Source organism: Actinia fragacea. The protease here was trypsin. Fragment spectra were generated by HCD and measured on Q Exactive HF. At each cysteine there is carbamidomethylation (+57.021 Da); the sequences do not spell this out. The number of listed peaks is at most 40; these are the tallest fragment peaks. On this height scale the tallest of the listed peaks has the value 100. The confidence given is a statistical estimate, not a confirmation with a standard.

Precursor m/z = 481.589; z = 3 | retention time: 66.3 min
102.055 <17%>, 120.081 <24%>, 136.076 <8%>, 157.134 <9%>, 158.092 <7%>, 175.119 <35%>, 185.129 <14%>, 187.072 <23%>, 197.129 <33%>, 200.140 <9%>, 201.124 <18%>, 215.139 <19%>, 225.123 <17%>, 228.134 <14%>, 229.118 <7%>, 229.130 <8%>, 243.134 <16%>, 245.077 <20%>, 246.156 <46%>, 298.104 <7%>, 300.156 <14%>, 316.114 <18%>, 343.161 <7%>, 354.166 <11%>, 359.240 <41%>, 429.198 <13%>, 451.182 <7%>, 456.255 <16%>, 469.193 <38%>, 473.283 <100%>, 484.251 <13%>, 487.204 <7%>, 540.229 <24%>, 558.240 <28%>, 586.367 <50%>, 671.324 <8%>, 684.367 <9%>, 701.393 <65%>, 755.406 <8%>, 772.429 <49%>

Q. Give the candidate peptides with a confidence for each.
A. ELEDALADLNIAR
Confidence in the match: 99%

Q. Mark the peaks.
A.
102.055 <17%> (a1), 120.081 <24%> (unassigned), 136.076 <8%> (unassigned), 157.134 <9%> (internal AL-CO), 158.092 <7%> (y1-NH3), 175.119 <35%> (y1), 185.129 <14%> (internal AL), 187.072 <23%> (internal DA), 197.129 <33%> (unassigned), 200.140 <9%> (internal LN-CO), 201.124 <18%> (internal DL-CO), 215.139 <19%> (a2), 225.123 <17%> (b2-H2O), 228.134 <14%> (internal LN), 229.118 <7%> (internal DL), 229.130 <8%> (y2-NH3), 243.134 <16%> (b2), 245.077 <20%> (internal ED), 246.156 <46%> (y2), 298.104 <7%> (internal EDA-H2O), 300.156 <14%> (internal DAL), 316.114 <18%> (internal EDA), 343.161 <7%> (internal DLN), 354.166 <11%> (b3-H2O), 359.240 <41%> (y3), 429.198 <13%> (internal LEDA), 451.182 <7%> (unassigned), 456.255 <16%> (y4-NH3), 469.193 <38%> (b4-H2O), 473.283 <100%> (y4), 484.251 <13%> (unassigned), 487.204 <7%> (b4), 540.229 <24%> (b5-H2O), 558.240 <28%> (b5), 586.367 <50%> (y5), 671.324 <8%> (b6), 684.367 <9%> (y6-NH3), 701.393 <65%> (y6), 755.406 <8%> (y7-NH3), 772.429 <49%> (y7)

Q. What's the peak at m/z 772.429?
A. mz=772.429; ion=y7; description=the last 7 residues (ADLNIAR), charge 1+

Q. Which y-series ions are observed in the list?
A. y1, y2, y3, y4, y5, y6 and y7.

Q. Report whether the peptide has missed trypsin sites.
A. None present.

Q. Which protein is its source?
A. Tropomyosin-1-like (LOC116307355, A0A6P8J928, Actinia tenebrosa), residues 231 to 243.